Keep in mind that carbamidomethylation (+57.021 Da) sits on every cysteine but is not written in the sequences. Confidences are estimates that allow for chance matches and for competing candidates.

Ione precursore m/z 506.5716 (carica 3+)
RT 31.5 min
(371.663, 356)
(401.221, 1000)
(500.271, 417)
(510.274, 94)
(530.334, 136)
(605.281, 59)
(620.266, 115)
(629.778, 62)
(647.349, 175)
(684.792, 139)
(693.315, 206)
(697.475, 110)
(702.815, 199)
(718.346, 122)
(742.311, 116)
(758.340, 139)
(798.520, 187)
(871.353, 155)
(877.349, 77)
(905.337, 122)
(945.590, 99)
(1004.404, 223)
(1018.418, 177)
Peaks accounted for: y3 +PER 401.221, y5 +FV 647.349, y11^2+ 702.815, b6 742.311, b6^2+ 371.663, b7 +E 871.353, b8 +F 1018.418, y10-H2O^2+ 620.266
Putative IDs:
#1 IFDRADEFVPER with an aluminium ion in place of three protons (+23.958 Da); the site is not settled - 40%
Measured neutral mass: 1516.693 Da

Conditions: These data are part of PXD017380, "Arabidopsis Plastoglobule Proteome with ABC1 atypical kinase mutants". Sample: Arabidopsis thaliana. Recorded for this sample: strain: Col-0; time: 2.5 weeks growth; medium: soil, 16 hour photoperiod. Enzyme used for proteolysis: trypsin. Instrument: Q Exactive.